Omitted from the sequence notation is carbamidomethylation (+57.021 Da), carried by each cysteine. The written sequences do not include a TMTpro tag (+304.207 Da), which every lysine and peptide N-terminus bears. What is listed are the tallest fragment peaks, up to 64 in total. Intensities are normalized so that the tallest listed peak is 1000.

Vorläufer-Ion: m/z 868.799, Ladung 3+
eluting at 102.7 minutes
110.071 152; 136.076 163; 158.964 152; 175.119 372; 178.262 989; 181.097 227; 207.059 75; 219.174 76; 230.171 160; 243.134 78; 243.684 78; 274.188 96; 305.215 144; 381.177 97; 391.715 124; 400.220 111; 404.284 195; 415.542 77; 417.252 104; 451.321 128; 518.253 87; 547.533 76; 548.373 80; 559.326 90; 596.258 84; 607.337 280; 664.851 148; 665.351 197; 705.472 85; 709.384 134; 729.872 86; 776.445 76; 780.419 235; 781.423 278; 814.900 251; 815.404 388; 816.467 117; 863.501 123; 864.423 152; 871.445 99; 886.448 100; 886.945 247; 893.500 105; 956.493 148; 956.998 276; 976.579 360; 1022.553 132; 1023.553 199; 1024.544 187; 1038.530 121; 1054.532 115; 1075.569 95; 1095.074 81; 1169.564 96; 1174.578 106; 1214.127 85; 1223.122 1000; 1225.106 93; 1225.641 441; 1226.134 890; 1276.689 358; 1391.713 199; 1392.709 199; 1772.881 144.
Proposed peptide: VSWRPPADDGGADILGYILER (fairly confident)
Modifications: only the fixed ones
Organism: Mus musculus
Residues whose order the peaks leave open: S2-R4, P5-D8, G10-D13, L15-G16, Y17-I18, L19-E20
Assigned peaks: 815.404 b13^2 M+1, 175.119 y1, 976.579 y8, 1276.689 y12, 607.337 b8^2, 956.998 b16^2 M+1, 814.900 b13^2, 1392.709 y13 M+1, 1391.713 y13, 665.351 b9^2 M+1, 404.284 b1, 136.076 immonium Y, 664.851 b9^2, 956.493 b16^2, 305.215 tag ion, 863.501 y7, 816.467 b4-NH3, 400.220 y3-NH3, 417.252 y3, 886.448 y17^2, 871.445 b14^2, 381.177 int PPAD

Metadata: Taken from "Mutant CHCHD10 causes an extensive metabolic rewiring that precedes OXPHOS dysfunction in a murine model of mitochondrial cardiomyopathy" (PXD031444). This sample is of Mus musculus origin. Proteolytic enzyme: trypsin. The instrument in this experiment was Orbitrap Fusion Lumos; ions were fragmented by HCD.